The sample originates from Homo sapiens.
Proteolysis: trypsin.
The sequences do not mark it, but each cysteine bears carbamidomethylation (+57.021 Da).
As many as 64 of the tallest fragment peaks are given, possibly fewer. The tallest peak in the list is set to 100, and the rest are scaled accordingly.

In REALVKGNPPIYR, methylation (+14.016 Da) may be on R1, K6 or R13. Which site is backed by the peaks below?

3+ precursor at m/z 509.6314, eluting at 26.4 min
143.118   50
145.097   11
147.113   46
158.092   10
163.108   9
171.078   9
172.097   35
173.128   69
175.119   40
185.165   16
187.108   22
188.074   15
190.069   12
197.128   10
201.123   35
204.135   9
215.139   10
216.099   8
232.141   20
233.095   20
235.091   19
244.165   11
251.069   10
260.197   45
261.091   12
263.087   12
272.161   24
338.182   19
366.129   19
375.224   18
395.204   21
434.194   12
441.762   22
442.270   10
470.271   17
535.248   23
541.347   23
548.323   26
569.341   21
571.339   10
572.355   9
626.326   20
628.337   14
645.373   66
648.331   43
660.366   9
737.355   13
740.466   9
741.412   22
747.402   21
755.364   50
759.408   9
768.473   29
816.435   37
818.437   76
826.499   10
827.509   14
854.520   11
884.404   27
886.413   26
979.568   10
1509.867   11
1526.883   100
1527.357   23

Result: site K6, REALVK(me)GNPPIYR. Localization to K6 is in line with b_4 at 470.271 and b_5 at 569.341; localization to R1 is not. Agreement with y_1 at 175.119, y_5 at 645.373 and y_7 at 816.435 is found for K6 but not for R13.

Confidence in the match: fairly confident
Fragment annotation: y_1-17 = 158.09, y_1 = 175.12, y_2 = 338.18, b_8^2+ = 441.76, b_4 = 470.27, a_5 = 541.35, y_4 = 548.32, b_5 = 569.34, y_5 = 645.37, y_6 = 759.41, b_7 = 768.47, y_7 = 816.44, b_9 = 979.57, precursor = 1526.88